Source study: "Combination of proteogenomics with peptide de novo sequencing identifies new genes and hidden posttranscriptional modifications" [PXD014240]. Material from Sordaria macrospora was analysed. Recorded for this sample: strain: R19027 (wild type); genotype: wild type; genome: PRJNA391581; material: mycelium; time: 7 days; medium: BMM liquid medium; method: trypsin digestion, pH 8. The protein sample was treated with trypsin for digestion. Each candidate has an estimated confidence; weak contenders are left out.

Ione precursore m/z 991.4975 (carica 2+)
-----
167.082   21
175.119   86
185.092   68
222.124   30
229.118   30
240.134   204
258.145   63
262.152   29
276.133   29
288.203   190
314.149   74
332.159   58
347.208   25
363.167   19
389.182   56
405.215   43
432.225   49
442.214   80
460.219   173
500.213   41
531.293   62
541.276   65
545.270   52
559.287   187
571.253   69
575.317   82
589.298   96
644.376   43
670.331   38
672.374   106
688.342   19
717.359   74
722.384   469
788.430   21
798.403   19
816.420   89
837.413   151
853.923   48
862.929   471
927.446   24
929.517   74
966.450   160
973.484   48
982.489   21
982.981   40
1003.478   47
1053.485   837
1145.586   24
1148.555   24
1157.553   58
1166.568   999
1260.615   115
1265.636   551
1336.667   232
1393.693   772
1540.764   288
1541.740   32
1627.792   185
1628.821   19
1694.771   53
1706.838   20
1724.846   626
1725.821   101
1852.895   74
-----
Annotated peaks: int. PS-H2O (167.082) | y1 (175.119) | int. PS (185.092) | b2-H2O (240.134) | b2 (258.145) | int. FGA (276.133) | y2 (288.203) | int. PSF-H2O (314.149) | int. PSF (332.159) | int. SFGA (363.167) | int. PSFG (389.182) | int. PSFGA (460.219) | int. PSFGAV (559.287) | y5 (575.317) | b5 (589.298) | y13-H2O^2 (688.342) | b7 (717.359) | y6 (722.384) | a8 (788.430) | b8-H2O (798.403) | b8 (816.420) | y7 (837.413) | y16-H2O^2 (853.923) | y16^2 (862.929) | y17^2 (927.446) | b9 (929.517) | y8 (966.450) | prec-H2O^2 (982.489) | prec-NH3^2 (982.981) | y9 (1053.485) | b11 (1145.586) | y10-H2O (1148.555) | y10 (1166.568) | b12 (1260.615) | y11 (1265.636) | y12 (1336.667) | y13 (1393.693) | y14 (1540.764) | y15 (1627.792) | b16 (1694.771) | y16-H2O (1706.838) | y16 (1724.846)
Call: KEPSFGAVLSEDFGTEIR
Assignment confidence: high
PTMs: none
Molecular formula: C88H136N22O30
Theoretical neutral mass: 1980.9793 Da
Mass error: +0.6 ppm
Share of listed intensity explained: 87%
Bond coverage: 15 of 17
From protein: Sulfite reductase [NADPH] subunit beta (SMACR_07163, A0A8S8ZTY8)
Location: 760-777
Measured neutral mass: 1980.980 Da
Residues the ladder does not order: G14-E16